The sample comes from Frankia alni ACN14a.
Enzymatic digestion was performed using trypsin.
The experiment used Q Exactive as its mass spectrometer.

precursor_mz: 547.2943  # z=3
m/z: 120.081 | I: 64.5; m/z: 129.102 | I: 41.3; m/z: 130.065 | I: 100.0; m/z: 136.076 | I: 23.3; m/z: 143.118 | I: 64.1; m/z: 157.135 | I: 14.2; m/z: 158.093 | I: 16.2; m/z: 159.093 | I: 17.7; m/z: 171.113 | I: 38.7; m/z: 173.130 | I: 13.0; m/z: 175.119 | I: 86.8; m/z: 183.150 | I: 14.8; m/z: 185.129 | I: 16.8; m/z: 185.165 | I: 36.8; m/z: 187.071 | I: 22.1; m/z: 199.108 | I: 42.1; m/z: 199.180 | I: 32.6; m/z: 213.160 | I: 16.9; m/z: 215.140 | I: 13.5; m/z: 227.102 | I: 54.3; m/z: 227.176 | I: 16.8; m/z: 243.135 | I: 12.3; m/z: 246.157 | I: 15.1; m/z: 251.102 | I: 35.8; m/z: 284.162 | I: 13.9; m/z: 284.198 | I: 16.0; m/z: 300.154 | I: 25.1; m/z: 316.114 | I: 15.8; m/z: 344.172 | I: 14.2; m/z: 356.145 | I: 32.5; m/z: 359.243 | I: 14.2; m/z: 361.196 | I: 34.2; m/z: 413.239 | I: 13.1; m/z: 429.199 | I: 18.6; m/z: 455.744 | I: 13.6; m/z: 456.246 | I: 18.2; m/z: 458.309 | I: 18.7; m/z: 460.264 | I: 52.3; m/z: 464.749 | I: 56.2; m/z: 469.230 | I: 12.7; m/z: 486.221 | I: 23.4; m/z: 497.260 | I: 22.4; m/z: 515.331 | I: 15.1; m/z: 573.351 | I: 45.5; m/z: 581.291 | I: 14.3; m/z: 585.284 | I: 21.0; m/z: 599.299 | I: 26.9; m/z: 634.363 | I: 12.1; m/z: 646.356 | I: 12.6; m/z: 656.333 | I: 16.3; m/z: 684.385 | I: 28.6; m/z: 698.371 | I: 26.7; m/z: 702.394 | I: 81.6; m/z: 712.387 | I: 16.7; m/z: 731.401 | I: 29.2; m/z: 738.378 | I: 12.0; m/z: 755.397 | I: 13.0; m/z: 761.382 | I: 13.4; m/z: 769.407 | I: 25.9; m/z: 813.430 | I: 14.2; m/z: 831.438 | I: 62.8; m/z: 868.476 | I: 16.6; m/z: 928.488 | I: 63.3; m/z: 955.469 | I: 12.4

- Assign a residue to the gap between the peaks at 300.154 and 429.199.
  The distance between the peaks is 129.045, which fits the residue mass of glutamate (E), 129.043.

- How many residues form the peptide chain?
  A total of 14 residues.

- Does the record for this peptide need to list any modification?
  No, nothing to report.

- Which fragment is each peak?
  a2 at 143.12; y1-NH3 at 158.09; W immonium at 159.09; b2 at 171.11; y1 at 175.12; int(IV-CO) at 185.17; int(GE) at 187.07; int(PE-CO) at 199.11; int(IV) at 213.16; int(EL-CO) at 215.14; int(PE) at 227.10; int(EL) at 243.14; int(LGL) at 284.20; b3 at 300.15; int(GEE) at 316.11; y2-NH3 at 344.17; int(PEE) at 356.15; y2 at 361.20; int(ELGL) at 413.24; b4 at 429.20; y7-H2O 2+ at 455.74; y3 at 460.26; y7 2+ at 464.75; int(LPEE) at 469.23; y4 at 573.35; b6-H2O at 581.29; b6 at 599.30; y5-H2O at 684.39; y5 at 702.39; b7 at 712.39; y6-H2O at 813.43; y6 at 831.44; y7 at 928.49

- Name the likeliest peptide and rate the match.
  LGEELGLPEEIVWR (firm, 99%)